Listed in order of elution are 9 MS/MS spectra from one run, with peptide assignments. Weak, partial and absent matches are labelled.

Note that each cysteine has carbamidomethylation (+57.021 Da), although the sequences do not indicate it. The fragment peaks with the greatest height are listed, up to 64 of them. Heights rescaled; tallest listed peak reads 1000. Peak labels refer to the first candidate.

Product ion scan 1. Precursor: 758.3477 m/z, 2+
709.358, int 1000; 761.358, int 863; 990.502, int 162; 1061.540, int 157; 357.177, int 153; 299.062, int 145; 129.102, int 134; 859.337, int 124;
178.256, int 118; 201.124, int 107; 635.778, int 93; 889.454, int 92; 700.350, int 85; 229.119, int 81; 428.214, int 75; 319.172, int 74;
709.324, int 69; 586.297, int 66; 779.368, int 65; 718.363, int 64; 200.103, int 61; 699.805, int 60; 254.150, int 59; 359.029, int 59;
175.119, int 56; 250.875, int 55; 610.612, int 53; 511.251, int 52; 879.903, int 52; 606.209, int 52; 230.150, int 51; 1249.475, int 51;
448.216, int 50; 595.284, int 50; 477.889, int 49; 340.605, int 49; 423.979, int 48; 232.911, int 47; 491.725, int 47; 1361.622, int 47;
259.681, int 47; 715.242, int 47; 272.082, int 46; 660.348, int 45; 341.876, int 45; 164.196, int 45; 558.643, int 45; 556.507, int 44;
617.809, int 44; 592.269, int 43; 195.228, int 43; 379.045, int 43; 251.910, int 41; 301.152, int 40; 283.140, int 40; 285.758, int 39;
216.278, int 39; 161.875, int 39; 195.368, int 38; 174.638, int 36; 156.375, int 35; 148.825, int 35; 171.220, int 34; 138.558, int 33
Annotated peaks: y1 (175.119), y3 (319.172), y4 (448.216), y5 (595.284), y7 (859.337), b2 (229.119), b3 (357.177), b4 (428.214), y7-H3PO4 (761.358), y8-H3PO4 (889.454), y9-H3PO4 (990.502), y10-H3PO4 (1061.540), y11-NH3++ (635.778), y12-H2O++ (699.805), b5-H2O (511.251), a2 (201.124), parent-H3PO4++ (709.358), internal QA (200.103), internal TK (230.150), internal QAT-H2O (283.140), internal QAT (301.152)
Rank 1: VEQATKPS(ph)FESGR [0.99]

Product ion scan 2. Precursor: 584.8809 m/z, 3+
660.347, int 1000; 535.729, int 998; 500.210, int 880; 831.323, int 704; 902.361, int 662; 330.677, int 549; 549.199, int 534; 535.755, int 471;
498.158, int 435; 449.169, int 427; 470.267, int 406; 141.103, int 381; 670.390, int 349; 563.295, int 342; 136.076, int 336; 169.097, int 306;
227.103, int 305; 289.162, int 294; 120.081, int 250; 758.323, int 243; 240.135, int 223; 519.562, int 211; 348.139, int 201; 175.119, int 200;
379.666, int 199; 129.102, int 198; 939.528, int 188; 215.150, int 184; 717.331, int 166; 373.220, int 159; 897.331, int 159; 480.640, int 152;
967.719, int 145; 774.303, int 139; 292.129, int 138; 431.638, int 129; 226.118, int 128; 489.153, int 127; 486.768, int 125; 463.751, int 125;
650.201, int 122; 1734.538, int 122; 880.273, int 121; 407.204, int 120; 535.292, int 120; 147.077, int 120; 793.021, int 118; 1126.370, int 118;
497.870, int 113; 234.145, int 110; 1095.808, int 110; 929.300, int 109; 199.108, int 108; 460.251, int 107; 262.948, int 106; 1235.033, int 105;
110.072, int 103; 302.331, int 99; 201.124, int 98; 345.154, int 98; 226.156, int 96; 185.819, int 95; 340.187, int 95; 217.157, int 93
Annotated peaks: y1 (175.119), y6 (758.323), y6++ (379.666), b8++ (498.158), y3-H3PO4 (407.204), y5-H3PO4 (563.295), y6-H3PO4 (660.347), y6-H3PO4++ (330.677), b6-H3PO4++ (348.139), b7-H2O++ (431.638), b8-H3PO4 (897.331), b8-H3PO4++ (449.169), b8-H2O++ (489.153), immonium H (110.072), immonium Y (136.076)
Rank 1: YHGHS(ph)MSDPGVS(ph)YR [0.85]; alternatively YHGHSMS(ph)DPGVS(ph)YR [0.05]
Localization is not certain.

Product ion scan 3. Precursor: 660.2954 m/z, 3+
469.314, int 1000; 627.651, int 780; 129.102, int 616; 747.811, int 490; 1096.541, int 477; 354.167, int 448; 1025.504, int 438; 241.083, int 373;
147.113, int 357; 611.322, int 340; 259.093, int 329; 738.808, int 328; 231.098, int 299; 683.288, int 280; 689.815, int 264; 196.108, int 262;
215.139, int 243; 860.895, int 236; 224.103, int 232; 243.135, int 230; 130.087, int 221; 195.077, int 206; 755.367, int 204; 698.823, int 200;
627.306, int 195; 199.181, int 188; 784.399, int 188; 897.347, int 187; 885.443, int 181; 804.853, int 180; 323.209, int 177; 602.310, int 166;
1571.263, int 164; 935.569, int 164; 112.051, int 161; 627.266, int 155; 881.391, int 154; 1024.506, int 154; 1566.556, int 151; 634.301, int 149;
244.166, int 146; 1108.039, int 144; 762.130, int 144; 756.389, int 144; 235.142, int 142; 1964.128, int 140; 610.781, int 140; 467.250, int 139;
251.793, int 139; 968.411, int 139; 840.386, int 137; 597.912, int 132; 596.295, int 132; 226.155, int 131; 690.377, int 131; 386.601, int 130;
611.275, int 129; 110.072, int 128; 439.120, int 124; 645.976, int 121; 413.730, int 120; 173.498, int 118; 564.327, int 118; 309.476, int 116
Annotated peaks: y1 (147.113), y4 (469.314), y11++ (683.288), y12++ (747.811), y14++ (860.895), b2 (259.093), y1-H2O (129.102), y1-NH3 (130.087), y9-H3PO4 (1024.506), y11-H3PO4++ (634.301), y12-H3PO4++ (698.823), y12-H2O++ (738.808), y13-H3PO4++ (755.367), b2-H2O (241.083), b3-H2O (354.167), b4-H2O (467.250), b5-H2O (596.295), a2 (231.098), internal PPK (323.209)
Rank 1: EELLENEDEQNS(ph)PPKK [0.90]

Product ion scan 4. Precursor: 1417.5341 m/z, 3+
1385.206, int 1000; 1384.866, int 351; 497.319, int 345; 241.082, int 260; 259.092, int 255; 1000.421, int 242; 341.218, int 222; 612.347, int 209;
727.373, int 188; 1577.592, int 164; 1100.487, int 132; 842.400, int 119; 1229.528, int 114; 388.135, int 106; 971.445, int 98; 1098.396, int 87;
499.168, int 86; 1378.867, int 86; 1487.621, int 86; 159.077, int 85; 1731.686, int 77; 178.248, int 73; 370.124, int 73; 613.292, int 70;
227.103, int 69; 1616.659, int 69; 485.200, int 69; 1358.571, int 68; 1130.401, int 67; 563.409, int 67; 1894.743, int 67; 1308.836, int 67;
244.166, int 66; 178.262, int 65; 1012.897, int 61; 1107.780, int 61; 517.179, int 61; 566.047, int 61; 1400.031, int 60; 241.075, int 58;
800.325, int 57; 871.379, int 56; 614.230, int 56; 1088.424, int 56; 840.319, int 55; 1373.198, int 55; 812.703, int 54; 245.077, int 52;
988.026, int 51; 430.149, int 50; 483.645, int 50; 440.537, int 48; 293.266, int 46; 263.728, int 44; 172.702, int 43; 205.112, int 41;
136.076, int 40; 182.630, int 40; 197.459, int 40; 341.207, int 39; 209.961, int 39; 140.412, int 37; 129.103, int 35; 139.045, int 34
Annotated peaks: y2 (244.166), y3 (341.218), y4 (497.319), y5 (612.347), y6 (727.373), y7 (842.400), y8 (971.445), y9 (1100.487), y10 (1229.528), y11 (1358.571), y12 (1487.621), y13 (1616.659), y14 (1731.686), y15 (1894.743), b2 (159.077), b8 (840.319), b10 (1098.396), y1-H2O (129.103), y13-NH3++ (800.325), b6-H3PO4 (485.200), b7-H3PO4 (613.292), b9-H3PO4 (871.379), b10-H3PO4 (1000.421), parent-H3PO4+++ (1384.866), internal EP (227.103), internal EE-H2O (241.082), internal DE (245.077), internal EE (259.092), internal EEE-H2O (370.124), internal EEE (388.135), internal EEEE (517.179), internal PEEEE (614.230), immonium Y (136.076), parent-H3PO4+++ M+1 (1385.206)
Rank 1: SAAGS(ph)EKEEEPEEEEEEEEEYDEEEEEEDDDRPPK [0.90]; alternatively S(ph)AAGSEKEEEPEEEEEEEEEYDEEEEEEDDDRPPK [0.10]
Localization is not certain.

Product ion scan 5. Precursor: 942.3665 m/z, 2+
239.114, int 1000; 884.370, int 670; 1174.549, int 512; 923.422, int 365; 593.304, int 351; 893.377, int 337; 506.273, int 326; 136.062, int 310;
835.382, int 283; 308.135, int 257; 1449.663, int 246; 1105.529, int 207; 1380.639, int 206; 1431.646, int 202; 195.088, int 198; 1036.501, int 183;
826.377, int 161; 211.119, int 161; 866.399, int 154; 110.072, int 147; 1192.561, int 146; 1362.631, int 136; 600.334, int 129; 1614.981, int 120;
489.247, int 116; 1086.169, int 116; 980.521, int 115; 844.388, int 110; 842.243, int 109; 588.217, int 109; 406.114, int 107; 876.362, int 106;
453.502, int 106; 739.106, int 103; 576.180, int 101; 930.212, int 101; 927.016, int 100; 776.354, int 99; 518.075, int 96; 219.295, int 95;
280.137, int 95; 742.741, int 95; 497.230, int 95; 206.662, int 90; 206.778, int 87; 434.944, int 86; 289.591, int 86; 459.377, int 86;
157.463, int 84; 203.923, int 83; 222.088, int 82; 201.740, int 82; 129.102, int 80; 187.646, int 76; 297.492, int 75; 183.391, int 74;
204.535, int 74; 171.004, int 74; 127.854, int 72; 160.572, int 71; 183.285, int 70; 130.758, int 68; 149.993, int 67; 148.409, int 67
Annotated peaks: y4 (506.273), y5 (593.304), y8 (866.399), y9 (923.422), y10 (1036.501), b2 (239.114), b3 (406.114), y4-NH3 (489.247), y11-H3PO4 (1105.529), y12-H3PO4 (1192.561), y14-H3PO4 (1380.639), b3-H3PO4 (308.135), b5-H2O (576.180), a2 (211.119), parent-H3PO4++ (893.377), immonium H (110.072)
Rank 1: THS(ph)TSSS(ph)IGSGESPFSR [0.85]; alternatively THS(ph)TSS(ph)SIGSGESPFSR [0.05]
Localization is not certain.

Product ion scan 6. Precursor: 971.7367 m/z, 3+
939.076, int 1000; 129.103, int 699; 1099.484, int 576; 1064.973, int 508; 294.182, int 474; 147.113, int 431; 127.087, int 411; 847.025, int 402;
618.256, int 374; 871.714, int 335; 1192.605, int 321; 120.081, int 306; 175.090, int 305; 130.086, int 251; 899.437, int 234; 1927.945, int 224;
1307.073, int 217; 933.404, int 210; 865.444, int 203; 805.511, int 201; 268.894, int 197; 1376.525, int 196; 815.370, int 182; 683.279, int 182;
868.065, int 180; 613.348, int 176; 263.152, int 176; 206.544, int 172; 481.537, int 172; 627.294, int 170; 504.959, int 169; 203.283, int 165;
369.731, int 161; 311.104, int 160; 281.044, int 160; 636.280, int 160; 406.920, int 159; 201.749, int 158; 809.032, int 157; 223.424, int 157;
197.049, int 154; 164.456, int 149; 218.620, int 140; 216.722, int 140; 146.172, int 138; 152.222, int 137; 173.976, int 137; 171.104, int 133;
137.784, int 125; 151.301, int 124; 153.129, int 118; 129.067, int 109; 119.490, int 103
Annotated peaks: y1 (147.113), y2 (294.182), y9 (865.444), y12 (1192.605), y20++ (1064.973), b6 (618.256), y1-H2O (129.103), y1-NH3 (130.086), y21-H3PO4++ (1099.484), y25-H3PO4++ (1307.073), a2 (175.090), parent-H3PO4+++ (939.076), immonium F (120.081)
Rank 1: AMGDDKS(ph)FDDEESVDGNRPSSAASAFK [0.75]; alternatively AMGDDKSFDDEES(ph)VDGNRPSSAASAFK [0.15]
Localization is not certain.

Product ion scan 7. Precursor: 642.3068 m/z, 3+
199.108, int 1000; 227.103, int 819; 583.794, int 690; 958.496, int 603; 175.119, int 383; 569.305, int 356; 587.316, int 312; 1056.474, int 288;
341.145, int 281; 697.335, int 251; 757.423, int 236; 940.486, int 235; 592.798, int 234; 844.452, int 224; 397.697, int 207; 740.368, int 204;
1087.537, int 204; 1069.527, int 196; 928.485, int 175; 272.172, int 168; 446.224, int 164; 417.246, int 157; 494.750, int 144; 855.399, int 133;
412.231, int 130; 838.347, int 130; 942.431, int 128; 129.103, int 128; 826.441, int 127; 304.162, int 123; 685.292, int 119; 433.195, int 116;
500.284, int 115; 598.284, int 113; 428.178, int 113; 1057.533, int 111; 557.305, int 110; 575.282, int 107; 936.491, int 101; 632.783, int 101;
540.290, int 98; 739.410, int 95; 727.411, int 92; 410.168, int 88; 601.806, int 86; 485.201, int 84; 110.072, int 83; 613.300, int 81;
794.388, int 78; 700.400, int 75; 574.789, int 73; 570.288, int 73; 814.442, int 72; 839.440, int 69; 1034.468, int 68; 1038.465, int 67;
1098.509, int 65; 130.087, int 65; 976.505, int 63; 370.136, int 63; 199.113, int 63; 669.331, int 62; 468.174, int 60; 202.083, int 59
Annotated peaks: y1 (175.119), y2 (272.172), y7 (838.347), y9 (1034.468), b6 (697.335), b7 (794.388), b7++ (397.697), b8++ (446.224), b9++ (494.750), y4-H3PO4 (412.231), y5-H3PO4 (540.290), y6-H3PO4 (669.331), y7-H3PO4 (740.368), y8-H3PO4 (839.440), y9-H3PO4 (936.491), immonium H (110.072)
Rank 1: LLDHM(ox)APPPVAEQAS(ph)PR [0.99]

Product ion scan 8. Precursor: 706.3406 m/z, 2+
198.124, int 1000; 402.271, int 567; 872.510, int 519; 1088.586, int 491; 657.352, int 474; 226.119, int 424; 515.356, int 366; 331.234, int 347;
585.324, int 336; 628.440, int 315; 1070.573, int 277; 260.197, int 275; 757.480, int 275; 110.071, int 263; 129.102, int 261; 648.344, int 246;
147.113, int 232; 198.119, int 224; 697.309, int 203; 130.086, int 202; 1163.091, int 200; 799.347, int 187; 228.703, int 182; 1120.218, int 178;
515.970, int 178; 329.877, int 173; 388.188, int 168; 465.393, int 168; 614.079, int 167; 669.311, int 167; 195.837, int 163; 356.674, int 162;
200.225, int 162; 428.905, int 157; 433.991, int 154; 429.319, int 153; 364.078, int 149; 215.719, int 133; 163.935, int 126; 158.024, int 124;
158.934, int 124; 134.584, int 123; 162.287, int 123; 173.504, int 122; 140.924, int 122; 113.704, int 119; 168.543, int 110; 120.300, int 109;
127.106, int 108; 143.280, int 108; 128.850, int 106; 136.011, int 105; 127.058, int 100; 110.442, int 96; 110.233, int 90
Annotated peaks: y1 (147.113), y2 (260.197), y3 (331.234), y4 (402.271), y5 (515.356), y6 (628.440), y7 (757.480), y8 (872.510), y10 (1088.586), y1-H2O (129.102), y1-NH3 (130.086), y10-H2O (1070.573), y11-H2O++ (585.324), y12-NH3++ (669.311), b3-H3PO4 (226.119), b8-H3PO4 (799.347), parent-H3PO4++ (657.352)
Rank 1: GS(ph)VSEDELIAAIK [0.55]; alternatively GSVS(ph)EDELIAAIK [0.45]
Localization is not certain.

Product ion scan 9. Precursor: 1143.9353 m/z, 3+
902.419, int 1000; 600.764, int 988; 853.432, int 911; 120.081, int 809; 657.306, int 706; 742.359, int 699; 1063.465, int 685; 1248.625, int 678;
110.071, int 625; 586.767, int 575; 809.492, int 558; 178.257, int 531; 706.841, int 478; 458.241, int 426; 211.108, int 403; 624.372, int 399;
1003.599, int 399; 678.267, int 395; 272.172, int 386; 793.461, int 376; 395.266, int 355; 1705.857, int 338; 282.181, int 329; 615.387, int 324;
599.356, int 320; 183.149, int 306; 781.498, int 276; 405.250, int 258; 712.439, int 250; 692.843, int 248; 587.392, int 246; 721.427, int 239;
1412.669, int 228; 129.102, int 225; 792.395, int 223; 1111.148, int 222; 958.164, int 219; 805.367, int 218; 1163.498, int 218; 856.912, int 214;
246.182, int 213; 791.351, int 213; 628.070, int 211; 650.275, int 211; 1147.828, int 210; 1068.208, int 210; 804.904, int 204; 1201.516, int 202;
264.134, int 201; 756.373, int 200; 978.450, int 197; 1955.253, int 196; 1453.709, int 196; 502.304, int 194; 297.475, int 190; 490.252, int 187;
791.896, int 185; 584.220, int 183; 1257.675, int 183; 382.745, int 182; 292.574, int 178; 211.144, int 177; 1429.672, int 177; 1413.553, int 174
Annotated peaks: y2 (272.172), y11 (1248.625), y14++ (805.367), y16++ (902.419), b6 (624.372), b7 (721.427), y14-H3PO4++ (756.373), y15-H3PO4++ (804.904), y16-H3PO4 (1705.857), y16-H3PO4++ (853.432), y24-H3PO4++ (1257.675), internal PLA (282.181), internal PLAL (395.266), internal LPPP (405.250), internal PPPPL (502.304), internal PPPPPL (599.356), internal PPPLPL (615.387)
Rank 1: TQPLALPPPPPPPLPLPPPPS(ph)PPLADEQPEPR [0.90]

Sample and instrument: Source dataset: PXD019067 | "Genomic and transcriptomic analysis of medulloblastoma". Sample organism: Mus musculus. The study asks how loss of the nuclear-envelope phosphatase CTDNEP1 drives MYC-amplified medulloblastoma. Label-free phosphoproteomics compared primary cerebellar neural progenitor cells from Ctdnep1 conditional knockout mice with control mice to find candidate CTDNEP1 substrates. Experimental condition: material: cerebellar neural progenitor cells (primary culture); extract: phosphopeptides. The proteins were cleaved with trypsin. Spectra from LTQ Orbitrap Elite.